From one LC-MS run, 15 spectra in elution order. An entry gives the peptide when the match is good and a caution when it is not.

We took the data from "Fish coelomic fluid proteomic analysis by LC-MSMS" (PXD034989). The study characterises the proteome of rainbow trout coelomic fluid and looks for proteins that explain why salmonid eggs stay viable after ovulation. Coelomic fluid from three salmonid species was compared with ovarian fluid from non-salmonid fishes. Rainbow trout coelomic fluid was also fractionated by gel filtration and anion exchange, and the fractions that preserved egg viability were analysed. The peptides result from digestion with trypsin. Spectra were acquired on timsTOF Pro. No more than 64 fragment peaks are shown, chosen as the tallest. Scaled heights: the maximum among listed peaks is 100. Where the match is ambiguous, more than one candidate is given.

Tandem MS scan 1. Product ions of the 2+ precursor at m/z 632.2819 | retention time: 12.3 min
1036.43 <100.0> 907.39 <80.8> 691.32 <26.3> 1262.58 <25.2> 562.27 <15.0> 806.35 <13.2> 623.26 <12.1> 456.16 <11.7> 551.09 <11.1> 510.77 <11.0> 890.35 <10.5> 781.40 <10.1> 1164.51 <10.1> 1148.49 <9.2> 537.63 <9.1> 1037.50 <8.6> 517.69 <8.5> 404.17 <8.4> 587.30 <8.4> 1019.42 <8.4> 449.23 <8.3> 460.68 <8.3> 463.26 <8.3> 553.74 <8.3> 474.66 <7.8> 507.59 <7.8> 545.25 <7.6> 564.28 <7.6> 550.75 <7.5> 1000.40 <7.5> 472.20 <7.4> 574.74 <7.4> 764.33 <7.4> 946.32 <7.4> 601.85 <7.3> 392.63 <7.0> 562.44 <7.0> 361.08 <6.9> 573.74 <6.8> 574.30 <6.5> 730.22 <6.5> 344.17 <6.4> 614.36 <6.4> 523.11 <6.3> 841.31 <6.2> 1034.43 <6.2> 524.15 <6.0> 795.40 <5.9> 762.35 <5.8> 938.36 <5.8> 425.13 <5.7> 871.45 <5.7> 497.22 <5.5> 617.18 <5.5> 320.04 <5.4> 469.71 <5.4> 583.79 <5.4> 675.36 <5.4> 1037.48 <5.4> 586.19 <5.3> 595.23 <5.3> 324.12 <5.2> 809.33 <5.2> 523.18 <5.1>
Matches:
  VQETDEC[Carbamidomethyl]INR (confidence 99%)
Theoretical neutral mass: 1262.5561 Da | Mass error: -5.4 ppm | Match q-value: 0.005 | Stretches of unproven order: C7-R10
Identified fragments:
1036.43,y8
907.39,y7
691.32,y5
562.27,y4
806.35,y6
890.35,y7-NH3
1164.51,y9
1019.42,y8-NH3
545.25,y4-NH3
573.74,y9-H2O^2

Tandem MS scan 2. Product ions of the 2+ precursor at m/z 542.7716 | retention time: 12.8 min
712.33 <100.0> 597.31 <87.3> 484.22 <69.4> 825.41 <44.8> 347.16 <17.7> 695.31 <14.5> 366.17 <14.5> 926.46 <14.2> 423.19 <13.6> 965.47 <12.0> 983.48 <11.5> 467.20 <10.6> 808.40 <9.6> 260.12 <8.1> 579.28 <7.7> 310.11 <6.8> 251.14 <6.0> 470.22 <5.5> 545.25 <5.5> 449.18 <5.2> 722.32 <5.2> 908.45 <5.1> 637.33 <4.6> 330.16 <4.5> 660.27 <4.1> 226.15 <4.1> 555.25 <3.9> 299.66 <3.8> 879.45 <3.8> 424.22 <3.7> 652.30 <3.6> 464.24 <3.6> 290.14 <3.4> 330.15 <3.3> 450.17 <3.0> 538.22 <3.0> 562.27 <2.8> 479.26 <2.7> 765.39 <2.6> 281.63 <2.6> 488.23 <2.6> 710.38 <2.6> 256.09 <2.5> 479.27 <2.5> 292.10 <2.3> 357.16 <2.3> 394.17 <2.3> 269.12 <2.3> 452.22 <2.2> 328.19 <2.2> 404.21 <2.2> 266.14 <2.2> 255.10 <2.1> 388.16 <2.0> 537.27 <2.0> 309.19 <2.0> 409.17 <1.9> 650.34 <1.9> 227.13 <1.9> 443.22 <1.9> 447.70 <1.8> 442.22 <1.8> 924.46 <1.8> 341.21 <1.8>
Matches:
  TGTLDLHGDR (confidence 99%)
Theoretical neutral mass: 1083.5309 Da | Mass error: -2.1 ppm | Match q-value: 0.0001 | Stretches of unproven order: D9-R10
Identified fragments:
712.33,y6
597.31,y5
484.22,y4
825.41,y7
347.16,y3
695.31,y6-NH3
366.17,int. DLH
926.46,y8
965.47,y9-H2O
983.48,y9
467.20,y4-NH3
808.40,y7-NH3
260.12,b3
470.22,b5-H2O
908.45,y8-H2O
330.16,int. TLD
290.14,y2
479.26,int. LDLH
488.23,b5
404.21,y7-H2O^2

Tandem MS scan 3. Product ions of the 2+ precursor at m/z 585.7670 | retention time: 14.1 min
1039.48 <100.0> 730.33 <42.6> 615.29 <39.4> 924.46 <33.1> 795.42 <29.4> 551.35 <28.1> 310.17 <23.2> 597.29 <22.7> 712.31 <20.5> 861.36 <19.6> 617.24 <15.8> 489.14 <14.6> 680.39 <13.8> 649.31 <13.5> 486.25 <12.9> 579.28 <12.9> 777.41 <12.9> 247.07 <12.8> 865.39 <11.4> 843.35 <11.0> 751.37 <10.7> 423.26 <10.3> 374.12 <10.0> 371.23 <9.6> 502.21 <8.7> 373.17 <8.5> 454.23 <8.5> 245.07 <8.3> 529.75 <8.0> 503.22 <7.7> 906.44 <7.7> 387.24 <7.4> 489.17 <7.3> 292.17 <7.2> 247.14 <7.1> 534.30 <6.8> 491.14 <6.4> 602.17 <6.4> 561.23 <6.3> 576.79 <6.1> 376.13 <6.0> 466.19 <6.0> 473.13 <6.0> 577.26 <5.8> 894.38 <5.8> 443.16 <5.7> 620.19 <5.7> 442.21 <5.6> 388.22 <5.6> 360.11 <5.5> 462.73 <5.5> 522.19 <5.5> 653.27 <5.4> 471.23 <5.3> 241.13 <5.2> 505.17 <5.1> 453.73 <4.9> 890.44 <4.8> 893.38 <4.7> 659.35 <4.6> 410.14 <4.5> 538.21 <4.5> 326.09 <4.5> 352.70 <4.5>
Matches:
  MDEDEKIYK (confidence 99%)
Theoretical neutral mass: 1169.5274 Da | Mass error: -6.8 ppm | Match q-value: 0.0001 | Stretches of unproven order: Y8-K9
Identified fragments:
1039.48,y8
924.46,y7
795.42,y6
551.35,y4
310.17,y2
861.36,b7
489.14,int. DEDE
680.39,y5
486.25,int. DEKI
777.41,y6-H2O
247.07,b2
843.35,b7-H2O
423.26,y3
374.12,int. EDE
245.07,int. DE
906.44,y7-H2O
491.14,b4
602.17,b5-H2O
473.13,b4-H2O
577.26,precursor-NH3^2
620.19,b5
462.73,y7^2
453.73,y7-H2O^2

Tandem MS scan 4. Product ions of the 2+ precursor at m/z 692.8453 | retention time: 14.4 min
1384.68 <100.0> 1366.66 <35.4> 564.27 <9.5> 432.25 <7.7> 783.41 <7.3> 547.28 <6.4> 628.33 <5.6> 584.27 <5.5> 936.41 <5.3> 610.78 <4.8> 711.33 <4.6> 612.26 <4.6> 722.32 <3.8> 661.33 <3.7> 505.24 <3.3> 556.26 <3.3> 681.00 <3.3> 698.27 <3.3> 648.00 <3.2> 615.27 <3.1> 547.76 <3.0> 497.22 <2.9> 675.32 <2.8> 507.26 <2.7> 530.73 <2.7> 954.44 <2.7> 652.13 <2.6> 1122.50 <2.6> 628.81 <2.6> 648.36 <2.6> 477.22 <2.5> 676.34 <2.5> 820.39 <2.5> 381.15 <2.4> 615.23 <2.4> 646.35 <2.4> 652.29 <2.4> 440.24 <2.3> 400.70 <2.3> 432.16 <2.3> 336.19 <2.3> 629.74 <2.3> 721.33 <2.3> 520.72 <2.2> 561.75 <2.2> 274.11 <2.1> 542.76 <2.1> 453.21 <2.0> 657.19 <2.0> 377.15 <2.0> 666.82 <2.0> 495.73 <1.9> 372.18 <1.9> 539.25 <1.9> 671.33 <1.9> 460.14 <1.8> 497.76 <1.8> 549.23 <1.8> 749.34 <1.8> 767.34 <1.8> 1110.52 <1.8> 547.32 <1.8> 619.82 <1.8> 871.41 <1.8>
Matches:
  EKDQTHVDWVK (confidence 99%)
Theoretical neutral mass: 1383.6783 Da | Mass error: -1.6 ppm | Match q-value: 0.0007 | Stretches of unproven order: D3-T5, W9-K11
Identified fragments:
1384.68,precursor
564.27,y9^2
432.25,y3
783.41,y6
547.28,y4
628.33,y10^2
584.27,b5-H2O
936.41,b8-NH3
610.78,b10-H2O^2
477.22,b8^2
820.39,b7-H2O
646.35,y5
721.33,b6-H2O
453.21,int. THVD
497.76,y8-H2O^2
1110.52,y9-NH3

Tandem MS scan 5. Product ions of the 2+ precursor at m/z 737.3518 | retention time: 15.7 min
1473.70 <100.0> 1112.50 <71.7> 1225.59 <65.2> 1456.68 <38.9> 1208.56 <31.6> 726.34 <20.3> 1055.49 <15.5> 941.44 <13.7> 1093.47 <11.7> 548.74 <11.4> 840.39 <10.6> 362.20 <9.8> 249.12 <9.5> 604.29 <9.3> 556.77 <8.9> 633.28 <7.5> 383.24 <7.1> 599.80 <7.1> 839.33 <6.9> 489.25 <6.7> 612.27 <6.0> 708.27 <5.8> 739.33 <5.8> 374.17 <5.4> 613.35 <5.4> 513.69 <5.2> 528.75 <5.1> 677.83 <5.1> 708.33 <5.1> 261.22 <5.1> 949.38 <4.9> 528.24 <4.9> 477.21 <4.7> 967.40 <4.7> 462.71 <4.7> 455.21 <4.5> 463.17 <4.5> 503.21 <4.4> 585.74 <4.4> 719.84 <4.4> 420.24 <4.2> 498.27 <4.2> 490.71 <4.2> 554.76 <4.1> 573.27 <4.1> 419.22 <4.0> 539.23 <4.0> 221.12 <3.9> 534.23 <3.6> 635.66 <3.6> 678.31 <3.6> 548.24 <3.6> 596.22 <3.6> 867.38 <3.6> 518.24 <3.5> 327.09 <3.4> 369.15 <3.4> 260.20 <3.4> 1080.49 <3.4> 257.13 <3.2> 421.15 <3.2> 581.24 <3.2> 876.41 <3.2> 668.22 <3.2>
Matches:
  TFLGNTNNNDHVK (confidence 99%)
Theoretical neutral mass: 1472.7008 Da | Mass error: -8.0 ppm | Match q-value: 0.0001 | Stretches of unproven order: T1-F2, H11-K13
Identified fragments:
1473.70,precursor
1112.50,y10
1225.59,y11
1208.56,y11-NH3
726.34,y6
1055.49,y9
941.44,y8
840.39,y7
362.20,b3
249.12,b2
604.29,y11-H2O^2
383.24,y3
528.75,y9^2 13C
677.83,y12-H2O^2
708.33,y6-H2O
528.24,y9^2
462.71,y8-NH3^2
498.27,y4
419.22,b4
221.12,a2
678.31,y12-NH3^2
548.24,y10-NH3^2

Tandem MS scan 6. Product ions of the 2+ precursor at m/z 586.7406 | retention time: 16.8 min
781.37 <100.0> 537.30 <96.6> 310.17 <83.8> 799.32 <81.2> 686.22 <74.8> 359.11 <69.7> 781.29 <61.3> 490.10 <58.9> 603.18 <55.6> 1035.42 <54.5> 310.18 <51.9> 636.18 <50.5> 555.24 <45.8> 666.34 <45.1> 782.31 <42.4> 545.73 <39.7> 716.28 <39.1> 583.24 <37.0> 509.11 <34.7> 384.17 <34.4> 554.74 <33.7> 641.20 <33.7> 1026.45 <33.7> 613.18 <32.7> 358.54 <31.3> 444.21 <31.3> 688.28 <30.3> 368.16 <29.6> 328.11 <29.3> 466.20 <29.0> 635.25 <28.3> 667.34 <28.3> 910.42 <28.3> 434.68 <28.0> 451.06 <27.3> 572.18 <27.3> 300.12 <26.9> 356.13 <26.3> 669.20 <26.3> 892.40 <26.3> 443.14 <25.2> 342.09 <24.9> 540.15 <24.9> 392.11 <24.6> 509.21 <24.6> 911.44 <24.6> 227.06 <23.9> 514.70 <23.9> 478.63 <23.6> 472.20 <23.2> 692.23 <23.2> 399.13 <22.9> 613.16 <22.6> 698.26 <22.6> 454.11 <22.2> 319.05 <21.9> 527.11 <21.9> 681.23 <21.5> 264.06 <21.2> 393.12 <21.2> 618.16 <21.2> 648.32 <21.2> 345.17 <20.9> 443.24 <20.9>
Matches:
  M[Oxidation]DEDENIYK (confidence 99%)
Theoretical neutral mass: 1171.4703 Da | Mass error: -3.1 ppm | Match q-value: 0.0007 | Stretches of unproven order: M1-D2, N6-I7, Y8-K9
Identified fragments:
781.37,y6
537.30,y4
310.17,y2
686.22,b6-CH4SO
636.18,b5
555.24,precursor-CH4SO^2 13C
666.34,y5
554.74,precursor-CH4SO^2
910.42,y7
572.18,b5-CH4SO
892.40,y7-H2O
443.14,b4-CH4SO
392.11,b3
618.16,b5-H2O
648.32,y5-H2O

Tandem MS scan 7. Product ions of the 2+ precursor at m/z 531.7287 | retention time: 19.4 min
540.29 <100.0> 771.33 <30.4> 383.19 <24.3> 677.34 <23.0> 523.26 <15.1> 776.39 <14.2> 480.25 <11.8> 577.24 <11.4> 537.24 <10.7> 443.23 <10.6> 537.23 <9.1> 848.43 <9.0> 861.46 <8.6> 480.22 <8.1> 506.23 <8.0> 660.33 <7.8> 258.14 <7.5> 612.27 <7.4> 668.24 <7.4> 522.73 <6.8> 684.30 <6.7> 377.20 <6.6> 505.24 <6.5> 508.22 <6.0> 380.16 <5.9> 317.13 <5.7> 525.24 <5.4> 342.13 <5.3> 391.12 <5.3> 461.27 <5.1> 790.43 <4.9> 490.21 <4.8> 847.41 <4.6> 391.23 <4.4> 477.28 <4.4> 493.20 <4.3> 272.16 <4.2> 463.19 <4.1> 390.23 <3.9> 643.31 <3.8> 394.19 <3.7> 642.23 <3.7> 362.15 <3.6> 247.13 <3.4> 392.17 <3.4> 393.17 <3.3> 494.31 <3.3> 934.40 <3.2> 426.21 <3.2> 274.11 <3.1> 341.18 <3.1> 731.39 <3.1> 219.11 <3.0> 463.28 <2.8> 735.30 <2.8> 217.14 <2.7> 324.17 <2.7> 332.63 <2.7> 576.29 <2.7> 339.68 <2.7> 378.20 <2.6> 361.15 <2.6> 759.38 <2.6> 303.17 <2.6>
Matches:
  QYSFC[Carbamidomethyl]TEK (confidence 99%)
Theoretical neutral mass: 1061.4488 Da | Mass error: -5.6 ppm | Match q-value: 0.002 | Stretches of unproven order: T6-K8
Identified fragments:
771.33,y6
537.24,y4
258.14,y2-H2O
668.24,b5-H2O
522.73,precursor-H2O^2
684.30,y5
377.20,y3
508.22,b4-H2O
934.40,y7
361.15,b3-H2O

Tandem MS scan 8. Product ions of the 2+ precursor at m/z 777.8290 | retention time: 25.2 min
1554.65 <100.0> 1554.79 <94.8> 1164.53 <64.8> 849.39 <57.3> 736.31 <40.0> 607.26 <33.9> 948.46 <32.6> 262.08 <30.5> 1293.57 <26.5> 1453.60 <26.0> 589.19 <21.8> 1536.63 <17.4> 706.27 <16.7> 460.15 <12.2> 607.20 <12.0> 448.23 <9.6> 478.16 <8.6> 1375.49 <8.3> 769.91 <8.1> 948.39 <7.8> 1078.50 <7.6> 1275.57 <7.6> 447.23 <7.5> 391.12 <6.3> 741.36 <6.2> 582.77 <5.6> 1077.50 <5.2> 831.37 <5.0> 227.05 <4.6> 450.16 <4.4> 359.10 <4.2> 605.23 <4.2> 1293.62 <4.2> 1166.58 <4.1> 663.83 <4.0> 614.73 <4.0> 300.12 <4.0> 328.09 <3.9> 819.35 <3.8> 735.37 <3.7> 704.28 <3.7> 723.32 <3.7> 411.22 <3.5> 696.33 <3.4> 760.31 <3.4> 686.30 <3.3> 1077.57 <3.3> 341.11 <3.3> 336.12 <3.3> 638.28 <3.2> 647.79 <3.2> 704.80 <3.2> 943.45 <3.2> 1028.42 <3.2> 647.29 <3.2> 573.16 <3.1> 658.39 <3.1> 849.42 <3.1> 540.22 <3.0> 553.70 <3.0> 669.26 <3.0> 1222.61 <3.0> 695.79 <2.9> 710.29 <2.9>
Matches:
  TC[Carbamidomethyl]ESEVLEC[Carbamidomethyl]HYK (confidence 99%)
Theoretical neutral mass: 1553.6490 Da | Mass error: -3.6 ppm | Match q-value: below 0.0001 | Stretches of unproven order: H10-K12
Identified fragments:
1554.65,precursor
1164.53,y9
849.39,y6
736.31,y5
607.26,y4
948.46,y7
262.08,b2
1293.57,y10
1453.60,y11
589.19,b5-H2O
706.27,b6
460.15,b4-H2O
607.20,b5
478.16,b4
948.39,b8
1275.57,y10-H2O
447.23,y3
391.12,b3
582.77,y9^2
1077.50,y8
831.37,y6-H2O
819.35,b7
638.28,y10-H2O^2
647.79,y10^2 13C
647.29,y10^2
540.22,int. LEC[Carbamidomethyl]H

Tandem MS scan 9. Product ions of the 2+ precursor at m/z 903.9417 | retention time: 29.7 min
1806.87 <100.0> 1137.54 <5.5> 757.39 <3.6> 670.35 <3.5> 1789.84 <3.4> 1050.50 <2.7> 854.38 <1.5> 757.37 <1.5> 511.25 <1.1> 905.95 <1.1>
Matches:
  KAEQAAASPVVC[Carbamidomethyl]YAADR (confidence 60%)
  another sequence or form (confidence 40%)
Identified fragments:
1806.87,precursor
1137.54,y10
757.39,b8
670.35,b7
1050.50,y9
854.38,y7
511.25,b5-NH3

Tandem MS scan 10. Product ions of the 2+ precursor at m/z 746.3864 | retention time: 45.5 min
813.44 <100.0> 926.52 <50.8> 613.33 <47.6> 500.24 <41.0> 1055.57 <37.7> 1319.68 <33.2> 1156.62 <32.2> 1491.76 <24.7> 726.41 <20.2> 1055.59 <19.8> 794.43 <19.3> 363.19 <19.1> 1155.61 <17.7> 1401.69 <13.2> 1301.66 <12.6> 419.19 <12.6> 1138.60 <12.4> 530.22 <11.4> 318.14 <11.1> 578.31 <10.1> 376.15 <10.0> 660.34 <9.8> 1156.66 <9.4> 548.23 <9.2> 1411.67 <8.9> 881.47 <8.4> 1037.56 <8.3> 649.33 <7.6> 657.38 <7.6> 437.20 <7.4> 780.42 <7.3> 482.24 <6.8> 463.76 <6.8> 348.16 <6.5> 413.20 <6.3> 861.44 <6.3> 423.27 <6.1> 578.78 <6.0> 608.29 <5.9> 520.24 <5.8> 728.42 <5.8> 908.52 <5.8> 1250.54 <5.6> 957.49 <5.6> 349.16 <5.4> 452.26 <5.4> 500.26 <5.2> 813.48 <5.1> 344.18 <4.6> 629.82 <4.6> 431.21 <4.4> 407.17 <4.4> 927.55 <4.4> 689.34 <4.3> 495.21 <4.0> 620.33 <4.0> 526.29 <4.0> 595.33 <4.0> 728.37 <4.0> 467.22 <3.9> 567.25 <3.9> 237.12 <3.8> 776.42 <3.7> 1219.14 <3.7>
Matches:
  ATYTELSILHSEK (confidence 99%)
Theoretical neutral mass: 1490.7617 Da | Mass error: -2.3 ppm | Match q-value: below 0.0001 | Stretches of unproven order: A1-T2, S11-K13
Identified fragments:
813.44,y7
926.52,y8
613.33,y5
500.24,y4
1055.57,y9
1319.68,y11
1156.62,y10
1491.76,precursor
726.41,y6
363.19,y3
1301.66,y11-H2O
419.19,b4-H2O
1138.60,y10-H2O
318.14,b3-H2O
660.34,y11^2
548.23,b5-H2O
1037.56,y9-H2O
437.20,b4
482.24,y4-H2O
463.76,y8^2
908.52,y8-H2O
344.18,int. TEL
431.21,int. TELS
495.21,int. TYTE
467.22,int. LHSE

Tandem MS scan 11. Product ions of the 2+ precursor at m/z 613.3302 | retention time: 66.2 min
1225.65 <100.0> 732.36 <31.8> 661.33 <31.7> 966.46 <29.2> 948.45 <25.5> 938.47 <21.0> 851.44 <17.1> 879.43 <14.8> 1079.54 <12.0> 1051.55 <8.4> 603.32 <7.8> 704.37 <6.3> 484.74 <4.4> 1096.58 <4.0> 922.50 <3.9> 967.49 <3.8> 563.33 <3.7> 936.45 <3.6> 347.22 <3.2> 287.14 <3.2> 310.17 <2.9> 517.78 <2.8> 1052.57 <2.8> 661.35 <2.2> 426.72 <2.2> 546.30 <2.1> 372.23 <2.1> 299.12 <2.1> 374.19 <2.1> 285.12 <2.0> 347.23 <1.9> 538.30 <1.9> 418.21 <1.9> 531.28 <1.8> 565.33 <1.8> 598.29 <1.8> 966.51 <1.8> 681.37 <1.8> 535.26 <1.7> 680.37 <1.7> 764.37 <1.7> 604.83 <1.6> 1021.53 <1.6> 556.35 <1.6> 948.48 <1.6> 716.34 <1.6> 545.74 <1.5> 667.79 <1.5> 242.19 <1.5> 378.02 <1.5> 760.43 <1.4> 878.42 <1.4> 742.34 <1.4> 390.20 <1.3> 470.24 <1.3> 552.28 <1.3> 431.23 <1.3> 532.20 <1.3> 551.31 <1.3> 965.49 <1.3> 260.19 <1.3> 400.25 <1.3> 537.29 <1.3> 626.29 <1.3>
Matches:
  FRLEDAFSLK (confidence 99%)
Theoretical neutral mass: 1224.6503 Da | Mass error: -3.6 ppm | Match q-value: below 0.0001 | Stretches of unproven order: F1-R2, L3-E4
Identified fragments:
1225.65,precursor
732.36,b6
661.33,b5
966.46,b8
948.45,b8-H2O
938.47,a8
851.44,a7
879.43,b7
1079.54,b9
1051.55,a9
704.37,a6
922.50,y8
546.30,b4
347.23,y3
531.28,b9-H2O^2
565.33,y5
680.37,y6
604.83,precursor-NH3^2
242.19,y2-H2O

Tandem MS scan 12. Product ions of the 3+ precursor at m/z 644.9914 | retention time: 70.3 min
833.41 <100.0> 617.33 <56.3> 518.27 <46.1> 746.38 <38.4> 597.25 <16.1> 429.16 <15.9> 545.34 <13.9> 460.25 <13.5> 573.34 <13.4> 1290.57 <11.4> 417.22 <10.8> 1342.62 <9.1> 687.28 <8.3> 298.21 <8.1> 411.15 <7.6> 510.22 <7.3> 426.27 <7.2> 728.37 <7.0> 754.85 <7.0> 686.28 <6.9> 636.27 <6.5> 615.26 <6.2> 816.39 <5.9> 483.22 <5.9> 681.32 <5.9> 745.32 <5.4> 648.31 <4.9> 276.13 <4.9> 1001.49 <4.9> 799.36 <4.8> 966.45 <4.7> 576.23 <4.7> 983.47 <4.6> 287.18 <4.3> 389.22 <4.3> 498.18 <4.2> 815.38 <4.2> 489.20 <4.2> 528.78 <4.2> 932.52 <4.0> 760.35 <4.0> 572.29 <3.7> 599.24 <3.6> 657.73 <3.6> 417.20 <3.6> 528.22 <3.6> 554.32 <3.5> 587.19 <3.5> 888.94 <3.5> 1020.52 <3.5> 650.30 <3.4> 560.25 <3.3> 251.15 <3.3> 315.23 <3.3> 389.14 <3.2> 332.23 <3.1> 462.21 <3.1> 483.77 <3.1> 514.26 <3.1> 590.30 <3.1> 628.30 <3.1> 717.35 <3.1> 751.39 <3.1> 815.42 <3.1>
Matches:
  IAIQFPEDSVSEVTQNR (confidence 99%)
Theoretical neutral mass: 1931.9589 Da | Mass error: -3.4 ppm | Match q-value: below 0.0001 | Stretches of unproven order: I1-I3, P6-S9, Q15-R17
Identified fragments:
833.41,y7
617.33,y5
518.27,y4
746.38,y6
429.16,int. PEDS
545.34,a5
460.25,int. AIQF
573.34,b5
417.22,y3
1342.62,y12-H2O
298.21,b3
426.27,b4
728.37,y6-H2O
276.13,int. QF
1001.49,b9
983.47,b9-H2O
389.22,int. IQF
417.20,int. SEVT

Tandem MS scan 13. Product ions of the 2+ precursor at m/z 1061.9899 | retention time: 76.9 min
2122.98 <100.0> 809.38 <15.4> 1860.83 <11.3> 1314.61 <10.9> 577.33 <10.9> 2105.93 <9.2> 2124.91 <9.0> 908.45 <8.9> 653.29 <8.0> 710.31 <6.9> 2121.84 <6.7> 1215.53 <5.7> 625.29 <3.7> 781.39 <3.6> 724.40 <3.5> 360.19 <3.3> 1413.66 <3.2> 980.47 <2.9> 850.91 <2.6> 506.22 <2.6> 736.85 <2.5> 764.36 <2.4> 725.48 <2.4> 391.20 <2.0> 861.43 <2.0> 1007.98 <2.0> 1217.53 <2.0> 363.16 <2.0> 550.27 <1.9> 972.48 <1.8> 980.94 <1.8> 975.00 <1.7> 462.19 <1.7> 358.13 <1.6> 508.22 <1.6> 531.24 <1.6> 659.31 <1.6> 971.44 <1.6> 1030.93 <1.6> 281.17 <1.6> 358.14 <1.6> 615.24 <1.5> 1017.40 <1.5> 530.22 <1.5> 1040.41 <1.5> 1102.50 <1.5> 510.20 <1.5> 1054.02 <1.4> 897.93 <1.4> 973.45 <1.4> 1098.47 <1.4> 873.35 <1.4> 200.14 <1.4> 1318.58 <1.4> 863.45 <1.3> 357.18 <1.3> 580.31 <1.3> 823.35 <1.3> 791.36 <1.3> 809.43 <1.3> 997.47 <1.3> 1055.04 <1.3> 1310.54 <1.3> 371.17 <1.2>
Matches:
  YVQDFGVVDESC[Carbamidomethyl]FPYVAK (confidence 99%)
Theoretical neutral mass: 2121.9717 Da | Mass error: -3.1 ppm | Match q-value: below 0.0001 | Stretches of unproven order: D9-C12, P14-K18
Identified fragments:
2122.98,precursor
809.38,b7
1860.83,y16
1314.61,y11
577.33,y5
908.45,b8
653.29,b5
710.31,b6
1215.53,y10
625.29,a5
781.39,a7
724.40,y6
1413.66,y12
980.47,y17^2
506.22,b4
391.20,b3
971.44,y17-H2O^2
200.14,y2-H2O
791.36,b7-H2O

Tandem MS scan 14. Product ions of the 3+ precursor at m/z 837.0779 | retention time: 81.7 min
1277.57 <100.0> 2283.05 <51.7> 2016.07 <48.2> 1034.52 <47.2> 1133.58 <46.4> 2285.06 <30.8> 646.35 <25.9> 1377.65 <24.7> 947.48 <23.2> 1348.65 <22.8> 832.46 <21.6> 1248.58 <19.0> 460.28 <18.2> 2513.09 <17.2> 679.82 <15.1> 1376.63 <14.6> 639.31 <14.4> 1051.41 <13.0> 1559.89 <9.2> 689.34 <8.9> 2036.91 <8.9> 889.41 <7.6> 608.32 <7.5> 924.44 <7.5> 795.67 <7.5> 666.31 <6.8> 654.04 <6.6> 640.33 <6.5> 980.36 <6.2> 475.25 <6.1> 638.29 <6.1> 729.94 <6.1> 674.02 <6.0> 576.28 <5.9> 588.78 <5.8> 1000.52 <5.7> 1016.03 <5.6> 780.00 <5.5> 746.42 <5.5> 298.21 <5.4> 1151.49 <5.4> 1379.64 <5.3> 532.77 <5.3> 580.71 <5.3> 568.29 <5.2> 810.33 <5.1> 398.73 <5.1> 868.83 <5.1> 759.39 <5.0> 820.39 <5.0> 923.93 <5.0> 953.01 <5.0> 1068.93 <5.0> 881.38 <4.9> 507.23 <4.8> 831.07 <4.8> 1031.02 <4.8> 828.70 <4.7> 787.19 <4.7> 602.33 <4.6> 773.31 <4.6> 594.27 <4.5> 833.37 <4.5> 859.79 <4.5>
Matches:
  IIAYYHTDGNEVVSDSVWVDVK (confidence 90%)
Theoretical neutral mass: 2508.2173 Da | Mass error: -2.1 ppm | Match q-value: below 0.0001 | Stretches of unproven order: Y4-E11, S16-V17, V19-K22
Identified fragments:
1277.57,b11
2283.05,y20
1034.52,y9
1133.58,y10
646.35,y5
947.48,y8
1348.65,a12
832.46,y7
460.28,y4
679.82,b12-H2O^2
1376.63,b12
608.32,y11-NH3^2
924.44,b17-NH3^2 13C
298.21,b3
923.93,b17-NH3^2

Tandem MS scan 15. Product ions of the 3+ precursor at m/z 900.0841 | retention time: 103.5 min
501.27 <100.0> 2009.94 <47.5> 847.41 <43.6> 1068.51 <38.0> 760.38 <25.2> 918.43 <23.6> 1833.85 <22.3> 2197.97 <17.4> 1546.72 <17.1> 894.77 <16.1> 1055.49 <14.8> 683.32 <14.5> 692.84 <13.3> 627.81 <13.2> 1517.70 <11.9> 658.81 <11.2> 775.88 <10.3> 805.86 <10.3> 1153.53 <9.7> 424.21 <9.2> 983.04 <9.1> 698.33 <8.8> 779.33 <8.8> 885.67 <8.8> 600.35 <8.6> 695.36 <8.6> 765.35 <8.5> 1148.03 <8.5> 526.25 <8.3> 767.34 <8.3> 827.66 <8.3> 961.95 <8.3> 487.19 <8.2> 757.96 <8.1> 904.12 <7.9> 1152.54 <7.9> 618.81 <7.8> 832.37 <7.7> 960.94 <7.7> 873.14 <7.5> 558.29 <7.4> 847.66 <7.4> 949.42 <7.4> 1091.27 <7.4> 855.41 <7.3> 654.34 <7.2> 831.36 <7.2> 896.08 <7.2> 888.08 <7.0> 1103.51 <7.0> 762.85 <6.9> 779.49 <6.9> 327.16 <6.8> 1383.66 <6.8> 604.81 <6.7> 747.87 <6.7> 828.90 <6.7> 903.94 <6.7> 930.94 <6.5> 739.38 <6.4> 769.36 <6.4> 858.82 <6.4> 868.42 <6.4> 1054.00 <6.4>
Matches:
  GIEDKPVEEAVSEYFSASC[Carbamidomethyl]VPGATR (confidence 90%)
Theoretical neutral mass: 2697.2592 Da | Mass error: -10.6 ppm | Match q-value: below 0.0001 | Stretches of unproven order: G1-V7, E9-A10, V11-S12, F15-S16, G22-R25
Identified fragments:
501.27,y5
847.41,y8
1068.51,b10
760.38,y7
918.43,y9
1833.85,b17-H2O
2197.97,b20
1546.72,b14
683.32,b13-H2O^2
627.81,b12^2
424.21,y8^2
600.35,y6
765.35,b14-NH3^2
1148.03,b21^2
526.25,b5-NH3
1152.54,y11
618.81,b12-H2O^2
960.94,b18-H2O^2
327.16,int. PGAT
1383.66,b13
739.38,b7
868.42,b8